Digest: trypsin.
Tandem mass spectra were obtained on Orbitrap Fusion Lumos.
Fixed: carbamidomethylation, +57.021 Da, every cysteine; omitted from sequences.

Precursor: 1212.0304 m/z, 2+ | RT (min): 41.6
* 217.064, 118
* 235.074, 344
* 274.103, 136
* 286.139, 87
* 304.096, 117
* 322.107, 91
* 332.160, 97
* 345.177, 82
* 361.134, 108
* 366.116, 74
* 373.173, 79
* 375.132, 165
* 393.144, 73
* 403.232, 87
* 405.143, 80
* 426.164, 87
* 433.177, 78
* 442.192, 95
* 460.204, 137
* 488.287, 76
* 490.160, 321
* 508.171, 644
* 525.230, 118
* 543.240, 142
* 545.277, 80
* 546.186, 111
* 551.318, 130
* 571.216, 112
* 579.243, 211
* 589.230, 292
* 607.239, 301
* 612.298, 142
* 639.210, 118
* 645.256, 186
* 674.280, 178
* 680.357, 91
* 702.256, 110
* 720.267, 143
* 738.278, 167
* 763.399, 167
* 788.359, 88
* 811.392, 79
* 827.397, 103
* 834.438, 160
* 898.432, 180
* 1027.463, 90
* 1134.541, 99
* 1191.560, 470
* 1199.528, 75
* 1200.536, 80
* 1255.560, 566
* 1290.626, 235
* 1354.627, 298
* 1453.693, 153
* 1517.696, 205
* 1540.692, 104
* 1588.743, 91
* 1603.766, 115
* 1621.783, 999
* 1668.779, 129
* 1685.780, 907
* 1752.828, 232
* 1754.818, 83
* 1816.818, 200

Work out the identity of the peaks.
y4 = 551.32; y5 +E = 680.36; y6 +M[Oxidation] = 827.40; y7 +A = 898.43; y11 = 1255.56; y12 +V = 1354.63; y13 +Y = 1517.70; y14 +A = 1588.74; y15 +P = 1685.78; y16 +M = 1816.82; b2 +M[Oxidation]S = 235.07; b3 +S = 322.11; b4 +A = 393.14; b5 +D = 508.17; b6 +V = 607.24; b7 +M = 738.28; y6-CH4SO = 763.40; y7-CH4SO = 834.44; y10-CH4SO = 1134.54; y11-CH4SO = 1191.56; y12-CH4SO = 1290.63; y13-CH4SO = 1453.69; y15-CH4SO = 1621.78; y16-CH4SO = 1752.83; b2-H2O = 217.06; b3-H2O = 304.10; b4-H2O = 375.13; b5-H2O = 490.16; b6-CH4SO = 543.24; b6-H2O = 589.23; b7-CH4SO = 674.28; b7-H2O = 720.27; a6 = 579.24; int(SAD) = 274.10; int(ADV) = 286.14; int(PAY) = 332.16; int(SSAD) = 361.13; int(SADV) = 373.17; int(M[Oxidation]EQ) = 405.14

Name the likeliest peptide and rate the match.
M[Oxidation]SSADVMPAYVGGNEAM[Oxidation]EQYLK
Est. probability: 0.99

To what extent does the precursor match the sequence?
With a calculated m/z of 1212.0318, the error comes to -1.2 ppm.